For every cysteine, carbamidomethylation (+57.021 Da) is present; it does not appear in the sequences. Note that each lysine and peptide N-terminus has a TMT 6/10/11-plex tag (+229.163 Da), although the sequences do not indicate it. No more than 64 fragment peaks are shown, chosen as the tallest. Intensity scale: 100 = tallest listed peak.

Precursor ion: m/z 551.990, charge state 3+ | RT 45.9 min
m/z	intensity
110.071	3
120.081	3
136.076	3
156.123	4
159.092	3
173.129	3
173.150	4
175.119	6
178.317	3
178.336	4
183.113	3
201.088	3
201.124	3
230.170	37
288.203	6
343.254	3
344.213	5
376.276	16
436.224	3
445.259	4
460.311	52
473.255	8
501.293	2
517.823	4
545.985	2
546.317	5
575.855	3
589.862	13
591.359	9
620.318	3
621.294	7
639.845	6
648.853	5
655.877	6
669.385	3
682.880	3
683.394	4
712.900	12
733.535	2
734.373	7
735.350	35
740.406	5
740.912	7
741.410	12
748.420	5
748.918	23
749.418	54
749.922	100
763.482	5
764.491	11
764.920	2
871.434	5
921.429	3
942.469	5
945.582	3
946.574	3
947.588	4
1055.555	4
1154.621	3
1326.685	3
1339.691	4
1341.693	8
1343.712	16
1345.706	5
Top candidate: NEFDWKK
ID confidence: very strong, 99%
Alternative assignments: -
PTMs: only the fixed ones
Elemental formula: C69[13C]12H123N14[15N]3O19
Calculated monoisotopic mass: 1652.9495 Da
Share of listed intensity explained: 34%
Cleavages seen: 6 of 6
Species: Homo sapiens
Precursor neutral mass: 1652.948 Da
Residues the ladder does not order: none
Fragment matches: 376.276 -> y(1)+ +K | 733.535 -> y(2)+ +K | 460.311 -> y(3)++ +W | 517.823 -> y(4)++ +D | 591.359 -> y(5)++ +F | 655.877 -> y(6)++ +E | 344.213 -> b(1)+ +N | 473.255 -> b(2)+ +E | 620.318 -> b(3)+ +F | 735.350 -> b(4)+ +D | 921.429 -> b(5)+ +W | 639.845 -> b(6)++ +K | 445.259 -> a(2)+ | 545.985 -> precursor-H2O+++ | 546.317 -> precursor-NH3+++ | 120.081 -> F immonium | 159.092 -> W immonium | 230.170 -> whole tag

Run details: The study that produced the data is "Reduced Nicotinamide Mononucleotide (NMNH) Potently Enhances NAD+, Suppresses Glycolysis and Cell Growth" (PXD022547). The biological source of the sample is Homo sapiens. The digestion used trypsin. Peptides were fragmented with HCD and the spectra were recorded on Orbitrap Fusion Lumos.